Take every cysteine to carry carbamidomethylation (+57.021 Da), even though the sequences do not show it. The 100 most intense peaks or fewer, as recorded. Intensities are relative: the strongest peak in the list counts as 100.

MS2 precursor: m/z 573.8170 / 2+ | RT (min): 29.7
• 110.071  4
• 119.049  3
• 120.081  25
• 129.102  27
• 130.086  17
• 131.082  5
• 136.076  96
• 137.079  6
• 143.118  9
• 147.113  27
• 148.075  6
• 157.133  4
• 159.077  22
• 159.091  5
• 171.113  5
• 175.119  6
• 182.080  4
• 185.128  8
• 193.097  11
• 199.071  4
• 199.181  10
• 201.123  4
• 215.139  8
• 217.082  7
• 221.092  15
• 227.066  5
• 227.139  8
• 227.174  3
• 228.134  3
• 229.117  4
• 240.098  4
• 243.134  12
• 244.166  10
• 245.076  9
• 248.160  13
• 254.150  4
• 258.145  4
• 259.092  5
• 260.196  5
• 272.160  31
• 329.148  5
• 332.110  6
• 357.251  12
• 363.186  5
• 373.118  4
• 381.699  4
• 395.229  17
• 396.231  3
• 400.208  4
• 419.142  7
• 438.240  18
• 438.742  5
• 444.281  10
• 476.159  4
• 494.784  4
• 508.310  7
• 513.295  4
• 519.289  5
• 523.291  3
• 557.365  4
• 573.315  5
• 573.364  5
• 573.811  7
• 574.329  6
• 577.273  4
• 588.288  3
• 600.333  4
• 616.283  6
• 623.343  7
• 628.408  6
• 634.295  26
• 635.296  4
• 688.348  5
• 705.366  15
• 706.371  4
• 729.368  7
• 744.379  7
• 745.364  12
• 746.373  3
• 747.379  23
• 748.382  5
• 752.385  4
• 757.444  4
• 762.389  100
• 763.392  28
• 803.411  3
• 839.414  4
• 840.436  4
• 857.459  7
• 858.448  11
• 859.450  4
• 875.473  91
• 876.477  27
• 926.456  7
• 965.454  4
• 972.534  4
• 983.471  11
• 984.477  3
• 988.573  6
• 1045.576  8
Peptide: TGILGWRSEK
Probability: 0.99
PTMs: none
Chemical formula: C51H83N15O15
Precursor error: +0.1 ppm
Backbone bonds with an ion: 8 of 9
Observed mass: 1145.619 Da
Interpreted peaks: 147.113 y1, 363.186 y3, 519.289 y4, 705.366 y5, 762.389 y6, 381.699 y6²⁺, 875.473 y7, 438.240 y7²⁺, 494.784 y8²⁺, 1045.576 y9, 523.291 y9²⁺, 159.077 b2, 272.160 b3, 129.102 y1-H2O, 130.086 y1-NH3, 258.145 y2-H2O, 688.348 y5-NH3, 744.379 y6-H2O, 745.364 y6-NH3, 857.459 y7-H2O, 858.448 y7-NH3, 254.150 b3-H2O, 131.082 a2, 244.166 a3, 143.118 internal-GI-CO, 171.113 internal-GI, 199.071 internal-SE-H2O, 199.181 internal-IL-CO, 217.082 internal-SE, 227.174 internal-IL, 400.208 internal-GWR, 513.295 internal-LGWR, 159.091 immonium W, 438.742 y7²⁺+i, 706.371 y5+i, 746.373 y6-NH3+i, 763.392 y6+i, 859.450 y7-NH3+i, 876.477 y7+i

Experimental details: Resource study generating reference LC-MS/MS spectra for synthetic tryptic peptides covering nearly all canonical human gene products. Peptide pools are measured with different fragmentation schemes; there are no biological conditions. Sample conditions: run type: standard. Spectra were acquired by HCD fragmentation. Source: synthetic peptides.